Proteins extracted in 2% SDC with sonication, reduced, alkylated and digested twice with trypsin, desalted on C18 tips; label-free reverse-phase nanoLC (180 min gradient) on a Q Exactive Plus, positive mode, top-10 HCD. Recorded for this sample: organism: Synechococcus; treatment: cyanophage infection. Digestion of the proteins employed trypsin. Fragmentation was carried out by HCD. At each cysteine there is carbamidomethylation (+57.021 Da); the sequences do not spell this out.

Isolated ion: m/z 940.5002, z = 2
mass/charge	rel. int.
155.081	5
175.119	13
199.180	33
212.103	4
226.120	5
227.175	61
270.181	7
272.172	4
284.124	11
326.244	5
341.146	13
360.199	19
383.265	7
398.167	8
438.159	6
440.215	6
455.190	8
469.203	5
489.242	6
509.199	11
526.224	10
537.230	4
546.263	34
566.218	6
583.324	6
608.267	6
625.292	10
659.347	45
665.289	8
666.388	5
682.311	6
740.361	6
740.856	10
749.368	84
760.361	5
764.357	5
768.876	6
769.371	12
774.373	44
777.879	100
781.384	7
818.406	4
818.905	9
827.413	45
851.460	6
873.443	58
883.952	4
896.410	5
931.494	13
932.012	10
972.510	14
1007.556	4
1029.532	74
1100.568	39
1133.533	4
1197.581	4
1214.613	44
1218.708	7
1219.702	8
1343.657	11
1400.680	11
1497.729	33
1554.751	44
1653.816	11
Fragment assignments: 777.879 is y(16)^2, 749.368 is y(15)^2, 1029.532 is y(10), 227.175 is b(2), 873.443 is y(8), 659.347 is y(6), 827.413 is y(17)^2, 774.373 is y(7), 1214.613 is y(12), 1554.751 is y(16), 1100.568 is y(11), 546.263 is y(5), 199.180 is a(2), 1497.729 is y(15), 360.199 is y(3), 972.510 is y(9), 175.119 is y(1), 931.494 is prec-H2O^2, 341.146 is internal GPGE, 769.371 is y(16)-NH3^2, 1653.816 is y(17), 1400.680 is y(14), 284.124 is internal PGE, 1343.657 is y(13), 740.856 is y(15)-NH3^2, 526.224 is internal PGENAG, 818.905 is y(17)-NH3^2, 398.167 is internal PGEN, 270.181 is internal LVG, 383.265 is b(4), 851.460 is b(9), 489.242 is y(4), 768.876 is y(16)-H2O^2, 740.361 is y(15)-H2O^2, 326.244 is b(3), 469.203 is internal PGENA, 155.081 is internal GP, 666.388 is b(7), 883.952 is y(18)^2, 1007.556 is b(11), 1197.581 is y(12)-NH3, 818.406 is y(17)-H2O^2, 212.103 is internal GPG
ID: ILVGPGENAGVVDLGEGQR (very strong, 99%)
Modifications: none
Calculated monoisotopic mass: 1878.9799 Da
Explained intensity: 88%
Backbone bonds with an ion: 17 of 18
Observed mass: 1878.986 Da
Stretches of unproven order: G17-Q18